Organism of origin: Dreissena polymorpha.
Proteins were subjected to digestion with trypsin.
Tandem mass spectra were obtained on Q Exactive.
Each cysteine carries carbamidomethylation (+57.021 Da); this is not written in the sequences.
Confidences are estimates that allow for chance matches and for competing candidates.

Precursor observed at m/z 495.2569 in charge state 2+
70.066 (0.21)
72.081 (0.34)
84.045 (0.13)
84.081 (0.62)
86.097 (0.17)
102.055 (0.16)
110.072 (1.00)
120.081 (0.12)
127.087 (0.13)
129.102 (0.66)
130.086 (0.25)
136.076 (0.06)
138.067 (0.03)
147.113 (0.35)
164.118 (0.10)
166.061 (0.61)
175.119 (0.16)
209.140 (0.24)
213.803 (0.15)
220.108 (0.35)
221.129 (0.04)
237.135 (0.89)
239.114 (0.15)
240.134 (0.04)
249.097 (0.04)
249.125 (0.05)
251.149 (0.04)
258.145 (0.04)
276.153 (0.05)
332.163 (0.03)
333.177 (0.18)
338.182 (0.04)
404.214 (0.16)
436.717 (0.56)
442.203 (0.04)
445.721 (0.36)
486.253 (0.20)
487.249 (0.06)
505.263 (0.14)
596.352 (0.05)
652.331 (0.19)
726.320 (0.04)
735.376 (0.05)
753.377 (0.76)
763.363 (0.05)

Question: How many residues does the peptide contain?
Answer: A total of 9 residues.

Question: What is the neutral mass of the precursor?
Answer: Neutral mass: 988.499 Da; formula: (m/z − 1.00728) × 2.

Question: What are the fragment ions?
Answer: immonium V at 72.08, immonium E-H2O at 84.05, immonium K-NH3 at 84.08, immonium E at 102.06, immonium H at 110.07, immonium F at 120.08, y(1)-H2O+ at 129.10, y(1)-NH3+ at 130.09, y(1)+ at 147.11, a(2)+ at 209.14, int(TF-CO) at 221.13, b(2)+ at 237.14, int(HT) at 239.11, int(TF) at 249.13, y(2)-H2O+ at 258.15, y(2)+ at 276.15, y(3)+ at 333.18, b(3)+ at 338.18, y(4)+ at 404.21, y(8)-H2O++ at 436.72, y(8)++ at 445.72, prec-H2O++ at 486.25, y(5)-H2O+ at 487.25, y(5)+ at 505.26, y(6)+ at 652.33, y(7)+ at 753.38

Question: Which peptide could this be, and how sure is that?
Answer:
  VHTFTAGEK, probability 99%